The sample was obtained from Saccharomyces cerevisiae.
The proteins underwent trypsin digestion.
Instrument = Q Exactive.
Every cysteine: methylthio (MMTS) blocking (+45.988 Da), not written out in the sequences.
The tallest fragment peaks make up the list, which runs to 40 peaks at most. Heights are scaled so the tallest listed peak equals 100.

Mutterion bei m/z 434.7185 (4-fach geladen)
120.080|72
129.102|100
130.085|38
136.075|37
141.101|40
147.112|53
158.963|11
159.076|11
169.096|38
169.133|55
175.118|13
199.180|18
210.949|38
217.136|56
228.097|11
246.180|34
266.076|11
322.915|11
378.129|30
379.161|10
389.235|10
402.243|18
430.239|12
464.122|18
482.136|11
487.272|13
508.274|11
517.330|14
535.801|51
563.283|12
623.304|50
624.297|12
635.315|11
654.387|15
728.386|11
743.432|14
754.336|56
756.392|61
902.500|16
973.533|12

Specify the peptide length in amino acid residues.
Number of residues: 16.

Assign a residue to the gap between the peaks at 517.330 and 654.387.
The spacing of 137.057 matches histidine (H), whose residue mass is 137.059.

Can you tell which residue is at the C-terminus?
K = lysine.

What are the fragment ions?
* 120.080 = imm F
* 129.102 = y1-H2O
* 130.085 = y1-NH3
* 147.112 = y1
* 389.235 = y3
* 464.122 = b5-H2O
* 482.136 = b5
* 487.272 = y8^2
* 517.330 = y4
* 535.801 = y9^2
* 654.387 = y5
* 902.500 = y7
* 973.533 = y8

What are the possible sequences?
  SCSSALAPATFHKLEK (confidence 99%)